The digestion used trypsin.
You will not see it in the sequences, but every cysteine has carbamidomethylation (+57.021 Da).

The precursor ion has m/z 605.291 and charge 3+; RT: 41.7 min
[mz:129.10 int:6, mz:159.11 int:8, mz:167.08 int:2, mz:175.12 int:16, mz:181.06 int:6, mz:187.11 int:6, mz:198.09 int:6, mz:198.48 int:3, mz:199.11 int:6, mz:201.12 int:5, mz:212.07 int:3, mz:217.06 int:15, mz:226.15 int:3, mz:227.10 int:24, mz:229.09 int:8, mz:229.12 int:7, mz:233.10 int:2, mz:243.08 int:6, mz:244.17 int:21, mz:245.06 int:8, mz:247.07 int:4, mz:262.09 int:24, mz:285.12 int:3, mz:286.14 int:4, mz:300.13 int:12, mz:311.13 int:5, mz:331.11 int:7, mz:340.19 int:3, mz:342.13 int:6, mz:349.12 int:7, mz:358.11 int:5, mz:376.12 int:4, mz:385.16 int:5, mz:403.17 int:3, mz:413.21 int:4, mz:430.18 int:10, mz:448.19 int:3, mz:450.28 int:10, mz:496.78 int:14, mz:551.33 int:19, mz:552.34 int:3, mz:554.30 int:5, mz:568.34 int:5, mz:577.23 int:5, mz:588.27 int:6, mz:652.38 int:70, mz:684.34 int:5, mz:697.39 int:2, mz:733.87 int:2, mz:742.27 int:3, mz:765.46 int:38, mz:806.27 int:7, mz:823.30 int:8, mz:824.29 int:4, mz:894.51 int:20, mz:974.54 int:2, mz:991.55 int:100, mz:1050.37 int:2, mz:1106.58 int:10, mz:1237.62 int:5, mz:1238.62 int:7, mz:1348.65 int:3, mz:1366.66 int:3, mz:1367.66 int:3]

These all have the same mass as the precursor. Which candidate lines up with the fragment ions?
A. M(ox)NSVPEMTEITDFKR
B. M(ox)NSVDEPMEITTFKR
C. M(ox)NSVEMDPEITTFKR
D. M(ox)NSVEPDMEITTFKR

Select C (M(ox)NSVEMDPEITTFKR). Matched fragment ions of the b and y series: 6 for A, 10 for B, 15 for C and 12 for D.

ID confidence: 90%
Peaks accounted for:
m/z 159.11: int. SV-CO
m/z 175.12: y1
m/z 187.11: int. SV
m/z 198.09: b2-CH4SO
m/z 199.11: int. PE-CO
m/z 201.12: int. VE-CO
m/z 227.10: int. PE
m/z 229.12: int. VE
m/z 245.06: b2-NH3
m/z 247.07: int. MD
m/z 262.09: b2
m/z 285.12: b3-CH4SO
m/z 331.11: b3-H2O
m/z 340.19: int. PEI
m/z 342.13: int. DPE
m/z 349.12: b3
m/z 358.11: int. EMD-H2O
m/z 376.12: int. EMD
m/z 430.18: b4-H2O
m/z 448.19: b4
m/z 450.28: y3
m/z 551.33: y4
m/z 577.23: b5
m/z 652.38: y5
m/z 765.46: y6
m/z 806.27: b7-NH3
m/z 823.30: b7
m/z 894.51: y7
m/z 974.54: y8-NH3
m/z 991.55: y8
m/z 1106.58: y9
m/z 1237.62: y10
m/z 1238.62: y10 13C
m/z 1348.65: y11-H2O
m/z 1366.66: y11
m/z 1367.66: y11 13C
Probable second peptide in the scan: NNAIVMSSATQEGPAVPK, charge 3, m/z 605.31; its peaks: b2 229.09, y2 244.17, b3 300.13, b4 413.21, y6 568.34, y7 697.39